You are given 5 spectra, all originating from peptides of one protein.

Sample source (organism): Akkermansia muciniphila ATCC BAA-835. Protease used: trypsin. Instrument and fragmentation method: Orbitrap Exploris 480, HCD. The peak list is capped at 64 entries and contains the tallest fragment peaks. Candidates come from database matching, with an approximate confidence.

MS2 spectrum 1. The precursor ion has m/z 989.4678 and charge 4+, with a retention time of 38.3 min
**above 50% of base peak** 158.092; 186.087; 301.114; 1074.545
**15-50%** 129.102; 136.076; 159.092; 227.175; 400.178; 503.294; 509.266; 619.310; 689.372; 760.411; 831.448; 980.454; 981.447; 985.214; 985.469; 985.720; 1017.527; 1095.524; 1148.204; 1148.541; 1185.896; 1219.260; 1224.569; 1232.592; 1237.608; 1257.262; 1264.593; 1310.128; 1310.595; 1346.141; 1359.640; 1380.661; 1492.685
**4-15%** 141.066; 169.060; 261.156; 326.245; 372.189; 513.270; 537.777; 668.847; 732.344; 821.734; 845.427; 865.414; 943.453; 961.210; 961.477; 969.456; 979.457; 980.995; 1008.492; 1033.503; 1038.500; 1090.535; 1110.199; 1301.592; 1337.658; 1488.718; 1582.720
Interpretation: NADVLDDVHWVGGNPWNKETNEGAVYGWAAWNKNK
Est. probability: 99%
Identified fragments: b2 = 186.087, a2 = 158.092, y9 = 1074.545, b3 = 301.114, y10 = 1237.608, y7 = 831.448, y30 3+ isotope = 1148.541, imm. W = 159.092, b4 = 400.178, imm. Y = 136.076, y6 = 760.411, y33 3+ = 1257.262, y31 3+ = 1185.896, y10 2+ = 619.310, precursor-NH3 4+ 2nd isotope = 985.720, precursor-NH3 4+ isotope = 985.469, y5 = 689.372, y8 = 1017.527, y4 = 503.294, b25 2+ = 1359.640, y24 2+ = 1346.141, b11 = 1264.593, precursor-NH3 4+ = 985.214, b9 isotope = 980.454, y30 3+ = 1148.204, y8 2+ = 509.266, b14 = 1492.685, y1-H2O = 129.102, y2 = 261.156, y9 2+ = 537.777, y19 2+ = 1090.535, y27 3+ = 1038.500, y18 2+ = 1033.503, y17 2+ = 969.456, b9 = 979.457, y21 3+ = 821.734, y6-NH3 2+ = 372.189, b2-NH3 = 169.060, b24-NH3 2+ = 1301.592, b5 = 513.270, y11 2+ = 668.847, y26 2+ = 1488.718

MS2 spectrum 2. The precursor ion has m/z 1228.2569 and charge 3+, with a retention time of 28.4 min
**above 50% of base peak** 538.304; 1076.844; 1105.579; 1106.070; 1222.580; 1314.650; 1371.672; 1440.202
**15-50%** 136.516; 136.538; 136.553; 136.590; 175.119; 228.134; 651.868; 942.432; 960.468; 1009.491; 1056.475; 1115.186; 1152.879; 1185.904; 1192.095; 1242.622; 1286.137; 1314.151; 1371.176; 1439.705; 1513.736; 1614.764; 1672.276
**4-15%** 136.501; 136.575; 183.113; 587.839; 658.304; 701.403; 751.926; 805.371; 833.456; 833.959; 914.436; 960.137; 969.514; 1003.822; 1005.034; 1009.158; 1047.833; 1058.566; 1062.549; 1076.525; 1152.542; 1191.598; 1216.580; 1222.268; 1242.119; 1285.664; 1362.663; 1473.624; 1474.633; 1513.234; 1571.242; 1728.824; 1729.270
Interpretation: GAVLDSDFHNGSTGDSNAGNTYTVQVPSRGNYILR
Est. probability: 99%
Identified fragments: precursor-NH3 3+ = 1222.580, y26 2+ isotope = 1371.672, y25 2+ isotope = 1314.650, y27 2+ isotope = 1440.202, y20 2+ = 1105.579, y9 2+ = 538.304, y26 2+ = 1371.176, b3 = 228.134, y25 2+ = 1314.151, y28 2+ isotope = 1513.736, b9 = 942.432, y22 2+ isotope = 1192.095, y23 2+ isotope = 1242.622, y1 = 175.119, y27 2+ = 1439.705, b10 = 1056.475, y11 2+ = 651.868, y13 2+ = 751.926, y10 2+ = 587.839, y22 2+ = 1191.598, b15 isotope = 1474.633, y17 2+ = 969.514, b15 = 1473.624, y9-NH3 = 1058.566, y23 2+ = 1242.119, a9 = 914.436, b7 = 658.304, y12 2+ = 701.403, y28 2+ = 1513.234, y14 2+ isotope = 833.959, b8 = 805.371, y18 2+ = 1005.034, y26-NH3 2+ = 1362.663, y14 2+ = 833.456, y32 3+ = 1152.542

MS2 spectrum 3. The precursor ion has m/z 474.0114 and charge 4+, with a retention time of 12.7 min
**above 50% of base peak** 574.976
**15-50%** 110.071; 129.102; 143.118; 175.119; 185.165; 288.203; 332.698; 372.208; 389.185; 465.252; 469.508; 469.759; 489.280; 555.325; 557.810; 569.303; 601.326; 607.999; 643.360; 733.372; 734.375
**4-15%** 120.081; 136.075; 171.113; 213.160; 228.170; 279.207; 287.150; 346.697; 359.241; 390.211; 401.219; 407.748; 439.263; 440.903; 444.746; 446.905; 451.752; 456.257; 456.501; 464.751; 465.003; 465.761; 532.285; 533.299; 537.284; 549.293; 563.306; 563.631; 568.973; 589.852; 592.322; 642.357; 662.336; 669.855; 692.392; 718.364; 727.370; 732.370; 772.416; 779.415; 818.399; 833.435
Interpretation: AVLRDHSHYLRQELR
Est. probability: 99%
Identified fragments: y13 3+ = 574.976, precursor-H2O 4+ = 469.508, a2 = 143.118, precursor-NH3 4+ = 469.759, y7 2+ = 489.280, y8 2+ = 557.810, y14 3+ = 607.999, imm. H = 110.071, y9 2+ = 601.326, y2 = 288.203, b5 = 555.325, y1 = 175.119, VL-CO internal = 185.165, y8 3+ = 372.208, y10 3+ = 446.905, y9 3+ = 401.219, y11-H2O 2+ = 718.364, y9-H2O 2+ = 592.322, y6 2+ = 407.748, b6 2+ = 346.697, b2 = 171.113, VL internal = 213.160, b7 2+ = 390.211, y10 2+ = 669.855, y12 3+ = 537.284, b7 = 779.415, imm. Y = 136.075, y11 2+ = 727.370, y8-NH3 2+ = 549.293

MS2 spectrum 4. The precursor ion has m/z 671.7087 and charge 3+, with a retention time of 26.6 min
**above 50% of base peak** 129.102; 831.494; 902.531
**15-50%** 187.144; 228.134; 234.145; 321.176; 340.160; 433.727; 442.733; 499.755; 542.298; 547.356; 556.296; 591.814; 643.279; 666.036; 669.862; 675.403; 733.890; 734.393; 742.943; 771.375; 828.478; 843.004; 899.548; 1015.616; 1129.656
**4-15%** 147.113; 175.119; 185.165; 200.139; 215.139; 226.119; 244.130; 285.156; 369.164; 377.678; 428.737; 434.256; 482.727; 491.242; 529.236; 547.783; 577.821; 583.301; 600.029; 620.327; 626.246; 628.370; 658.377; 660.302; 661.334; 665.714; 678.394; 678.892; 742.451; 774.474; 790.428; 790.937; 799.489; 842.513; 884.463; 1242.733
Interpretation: GGDKGNNKLNLAGVQLLSSK
Est. probability: 99%
Identified fragments: y9 = 902.531, y8 = 831.494, y1-H2O = 129.102, y11 = 1129.656, b9 2+ = 442.733, precursor-NH3 3+ = 666.036, y3 = 321.176, b9-H2O 2+ = 433.727, y10 = 1015.616, b10 2+ = 499.755, y6 = 675.403, b8 = 771.375, y16 2+ = 828.478, b7 = 643.279, b11 2+ = 556.296, y14 2+ = 742.943, LN internal = 228.134, b15 2+ isotope = 734.393, b12 2+ = 591.814, b4-H2O = 340.160, y2 = 234.145, b15 2+ = 733.890, b14 2+ = 669.862, b9 = 884.463, b10-NH3 2+ = 491.242, b12-NH3 2+ = 583.301, y4 = 434.256, y7 = 774.474, y1 = 147.113, LN-CO internal = 200.139, b8-NH3 2+ = 377.678, b16 2+ isotope = 790.937, b13 2+ = 620.327, b6 = 529.236, b16 2+ = 790.428, y12 = 1242.733, b11-NH3 2+ = 547.783, GVQ internal = 285.156, y6-NH3 = 658.377, DK internal = 244.130

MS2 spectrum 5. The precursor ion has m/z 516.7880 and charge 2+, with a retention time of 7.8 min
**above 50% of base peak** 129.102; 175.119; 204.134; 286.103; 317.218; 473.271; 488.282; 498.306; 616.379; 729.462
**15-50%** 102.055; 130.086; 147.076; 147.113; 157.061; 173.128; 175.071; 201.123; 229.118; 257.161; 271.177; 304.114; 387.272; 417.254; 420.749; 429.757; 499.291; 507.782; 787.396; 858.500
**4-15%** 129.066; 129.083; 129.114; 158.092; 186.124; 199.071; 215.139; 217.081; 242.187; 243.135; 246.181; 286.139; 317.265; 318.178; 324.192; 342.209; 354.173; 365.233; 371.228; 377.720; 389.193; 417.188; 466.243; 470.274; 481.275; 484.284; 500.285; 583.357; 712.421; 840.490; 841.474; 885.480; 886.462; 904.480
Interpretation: SSELKAGNVK
Est. probability: 99%
Identified fragments: y6 = 616.379, y5 = 488.282, y1-H2O = 129.102, y7 = 729.462, b3-H2O = 286.103, y9 2+ = 473.271, b3 = 304.114, y1 = 147.113, y8-H2O 2+ = 420.749, precursor-H2O 2+ = 507.782, b2 = 175.071, b8 = 787.396, y8 = 858.500, a2 = 147.076, KAG internal = 257.161, imm. E = 102.055, y8 2+ = 429.757, y1-NH3 = 130.086, b2-H2O = 157.061, y7 2+ = 365.233, b9 = 886.462, EL internal = 243.135, AG internal = 129.066, EL-CO internal = 215.139, y2 = 246.181, LK internal = 242.187, ELK internal = 371.228, y8-H2O = 840.490, SE-H2O internal = 199.071, SE internal = 217.081, y8-NH3 = 841.474

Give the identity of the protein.
Enterotoxin (Amuc_0216, B2UMB0).

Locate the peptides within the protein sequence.
SSELKAGNVK (93-102), AVLRDHSHYLRQELR (141-155), GGDKGNNKLNLAGVQLLSSK (276-295), GAVLDSDFHNGSTGDSNAGNTYTVQVPSRGNYILR (296-330), NADVLDDVHWVGGNPWNKETNEGAVYGWAAWNKNK (734-768).

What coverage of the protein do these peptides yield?
Covered: 115 of 845 residues = 14%.